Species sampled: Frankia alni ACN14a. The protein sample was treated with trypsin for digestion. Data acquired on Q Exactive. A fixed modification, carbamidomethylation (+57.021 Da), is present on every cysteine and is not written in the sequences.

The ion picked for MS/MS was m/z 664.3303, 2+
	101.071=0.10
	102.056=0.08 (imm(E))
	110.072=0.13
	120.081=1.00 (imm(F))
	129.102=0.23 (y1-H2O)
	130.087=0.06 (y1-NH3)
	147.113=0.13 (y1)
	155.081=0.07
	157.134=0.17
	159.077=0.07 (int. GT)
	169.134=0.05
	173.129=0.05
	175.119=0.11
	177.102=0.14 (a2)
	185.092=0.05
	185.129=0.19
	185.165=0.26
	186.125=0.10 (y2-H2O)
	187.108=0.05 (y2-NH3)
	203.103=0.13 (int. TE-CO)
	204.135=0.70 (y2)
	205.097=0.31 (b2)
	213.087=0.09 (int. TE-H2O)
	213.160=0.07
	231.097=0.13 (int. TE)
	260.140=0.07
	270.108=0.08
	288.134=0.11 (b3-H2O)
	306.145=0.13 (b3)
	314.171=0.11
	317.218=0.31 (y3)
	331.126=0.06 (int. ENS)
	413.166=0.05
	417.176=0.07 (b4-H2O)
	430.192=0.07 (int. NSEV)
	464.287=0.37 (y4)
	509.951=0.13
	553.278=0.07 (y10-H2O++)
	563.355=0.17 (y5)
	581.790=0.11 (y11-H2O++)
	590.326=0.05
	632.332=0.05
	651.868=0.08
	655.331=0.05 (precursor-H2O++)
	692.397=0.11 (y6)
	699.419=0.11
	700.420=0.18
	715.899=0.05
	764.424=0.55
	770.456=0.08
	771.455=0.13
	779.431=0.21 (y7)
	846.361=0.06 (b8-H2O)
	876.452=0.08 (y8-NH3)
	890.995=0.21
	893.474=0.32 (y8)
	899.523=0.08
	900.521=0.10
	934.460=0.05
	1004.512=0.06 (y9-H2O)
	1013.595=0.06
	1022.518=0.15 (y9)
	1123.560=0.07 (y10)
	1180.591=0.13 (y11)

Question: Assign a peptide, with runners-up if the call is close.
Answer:
1. FGTENSEVFLGK - 99%

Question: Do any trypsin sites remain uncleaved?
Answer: Zero missed sites.

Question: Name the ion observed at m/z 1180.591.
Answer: The ion y11 gives the peak at m/z 1180.591; it corresponds to the last 11 residues (GTENSEVFLGK), charge 1+.

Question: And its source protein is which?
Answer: ATP-dependent zinc metalloprotease FtsH (ftsH, Q0RBH5), residues 522 to 533.